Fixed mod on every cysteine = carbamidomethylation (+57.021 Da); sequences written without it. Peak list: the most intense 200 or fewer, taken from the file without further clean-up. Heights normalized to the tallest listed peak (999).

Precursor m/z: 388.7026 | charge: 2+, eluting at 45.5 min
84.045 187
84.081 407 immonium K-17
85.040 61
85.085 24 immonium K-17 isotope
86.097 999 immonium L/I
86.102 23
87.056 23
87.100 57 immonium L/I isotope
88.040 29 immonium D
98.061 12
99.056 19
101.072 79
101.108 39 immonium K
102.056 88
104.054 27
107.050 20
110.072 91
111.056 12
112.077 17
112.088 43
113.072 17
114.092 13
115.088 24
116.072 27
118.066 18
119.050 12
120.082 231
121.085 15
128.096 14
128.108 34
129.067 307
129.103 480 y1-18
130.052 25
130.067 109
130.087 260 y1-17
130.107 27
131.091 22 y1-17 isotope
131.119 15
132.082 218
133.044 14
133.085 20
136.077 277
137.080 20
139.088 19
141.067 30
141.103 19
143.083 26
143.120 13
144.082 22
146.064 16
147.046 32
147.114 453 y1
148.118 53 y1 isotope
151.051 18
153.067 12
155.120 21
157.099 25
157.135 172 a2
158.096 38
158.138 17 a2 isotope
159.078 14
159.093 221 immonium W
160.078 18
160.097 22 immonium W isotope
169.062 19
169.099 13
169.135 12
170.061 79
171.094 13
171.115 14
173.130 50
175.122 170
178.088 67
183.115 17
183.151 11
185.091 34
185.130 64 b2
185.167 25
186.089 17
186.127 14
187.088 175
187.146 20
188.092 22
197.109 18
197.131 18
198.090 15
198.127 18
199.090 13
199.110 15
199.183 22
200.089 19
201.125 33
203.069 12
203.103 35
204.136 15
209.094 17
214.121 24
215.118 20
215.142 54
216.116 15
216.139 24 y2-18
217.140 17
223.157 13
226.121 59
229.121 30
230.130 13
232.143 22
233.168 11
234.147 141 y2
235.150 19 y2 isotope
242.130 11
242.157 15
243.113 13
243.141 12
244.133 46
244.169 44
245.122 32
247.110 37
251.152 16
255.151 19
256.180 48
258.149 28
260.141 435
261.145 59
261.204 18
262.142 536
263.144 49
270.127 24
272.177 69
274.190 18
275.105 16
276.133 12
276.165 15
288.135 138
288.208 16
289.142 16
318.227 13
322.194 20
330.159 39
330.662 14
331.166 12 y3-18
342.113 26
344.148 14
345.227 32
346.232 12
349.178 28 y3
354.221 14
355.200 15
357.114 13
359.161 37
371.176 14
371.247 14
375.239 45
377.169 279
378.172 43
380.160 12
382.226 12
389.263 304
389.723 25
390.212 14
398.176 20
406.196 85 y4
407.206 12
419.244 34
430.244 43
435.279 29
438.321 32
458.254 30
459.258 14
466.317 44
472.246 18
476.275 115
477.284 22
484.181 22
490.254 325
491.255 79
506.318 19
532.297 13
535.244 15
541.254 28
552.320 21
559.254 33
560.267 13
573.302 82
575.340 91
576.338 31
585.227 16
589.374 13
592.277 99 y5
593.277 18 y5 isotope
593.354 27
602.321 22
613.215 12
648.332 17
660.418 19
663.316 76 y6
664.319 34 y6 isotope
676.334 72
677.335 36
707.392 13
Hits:
- LAWGDSK (confidence 99%)
Formula: C35H53N9O11; Mass error: +5.4 ppm; Explained intensity: 33%; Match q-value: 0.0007; Precursor neutral mass: 775.391 Da

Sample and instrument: The sample material stems from Bombyx mori. The sample: material: whole animal; time: egg, freshly laid (white); stage: egg. Protease: trypsin. Which instrument and fragmentation? Orbitrap Exploris 480 and HCD.